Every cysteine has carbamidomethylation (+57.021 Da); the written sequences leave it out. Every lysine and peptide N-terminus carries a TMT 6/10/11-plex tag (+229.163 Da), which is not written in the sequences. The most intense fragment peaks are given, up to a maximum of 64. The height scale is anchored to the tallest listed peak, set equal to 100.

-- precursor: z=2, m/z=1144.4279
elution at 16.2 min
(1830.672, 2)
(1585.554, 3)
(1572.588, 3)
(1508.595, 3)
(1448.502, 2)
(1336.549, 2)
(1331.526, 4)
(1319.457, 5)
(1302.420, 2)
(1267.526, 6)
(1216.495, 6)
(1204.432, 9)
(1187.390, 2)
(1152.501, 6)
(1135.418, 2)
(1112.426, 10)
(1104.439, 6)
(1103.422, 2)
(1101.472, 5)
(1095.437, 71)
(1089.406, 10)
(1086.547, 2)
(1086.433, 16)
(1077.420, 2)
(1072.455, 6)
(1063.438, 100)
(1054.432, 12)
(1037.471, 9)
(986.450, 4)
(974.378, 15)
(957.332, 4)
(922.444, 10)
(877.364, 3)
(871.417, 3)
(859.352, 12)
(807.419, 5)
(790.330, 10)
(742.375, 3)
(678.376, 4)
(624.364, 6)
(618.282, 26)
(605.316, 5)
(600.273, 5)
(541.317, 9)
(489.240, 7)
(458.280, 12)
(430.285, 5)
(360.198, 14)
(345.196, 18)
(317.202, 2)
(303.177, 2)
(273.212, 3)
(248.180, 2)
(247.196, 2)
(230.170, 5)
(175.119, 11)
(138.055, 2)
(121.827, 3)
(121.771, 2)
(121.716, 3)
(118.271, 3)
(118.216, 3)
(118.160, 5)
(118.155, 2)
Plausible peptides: {"DLM[+15.9949]HEDDDDS[+79.9663]GDEEGQR": "firm, 99%"}
Modified residues: oxidation on M3 and phosphorylation on S10
Bond coverage: 15 of 16
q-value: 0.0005
Source protein: NSFL1 cofactor p47 (nsfl1c, Q5U3U1)
Protein positions: 76-92
Taxon: Danio rerio
Measured neutral mass: 2286.841 Da
Order not shown by the fragments: G11-D12
Peak assignments:
  175.12 y1
  230.17 whole tag
  303.18 y2
  317.20 a1
  345.20 b1
  360.20 y3
  430.29 a2
  458.28 b2
  489.24 y4
  541.32 b3-CH4SO
  600.27 y5-H2O
  605.32 b3
  618.28 y5
  678.38 b4-CH4SO
  742.38 b4
  790.33 y7
  807.42 b5-CH4SO
  859.35 y8-H3PO4
  871.42 b5
  922.44 b6-CH4SO
  957.33 y8
  974.38 y9-H3PO4
  986.45 b6
  1037.47 b7-CH4SO
  1089.41 y10-H3PO4
  1095.44 precursor-H3PO4^2
  1101.47 b7
  1112.43 precursor-CH4SO^2
  1135.42 precursor-H2O^2
  1152.50 b8-CH4SO
  1187.39 y10
  1204.43 y11-H3PO4
  1216.50 b8
  1267.53 b9-CH4SO
  1302.42 y11
  1319.46 y12-H3PO4
  1331.53 b9
  1448.50 y13-H3PO4
  1572.59 b12-H3PO4
  1585.55 y14-H3PO4
  1830.67 b14-H3PO4

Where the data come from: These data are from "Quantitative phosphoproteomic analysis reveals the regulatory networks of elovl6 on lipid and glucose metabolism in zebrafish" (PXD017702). Organism of origin: Danio rerio. Sample conditions: material: liver; extract: IMAC phosphopeptide enrichment; tmt mix: wild type and elovl6 knockout livers. Proteolytic enzyme: trypsin. Fragmentation was carried out by HCD, with Q Exactive Plus as the instrument.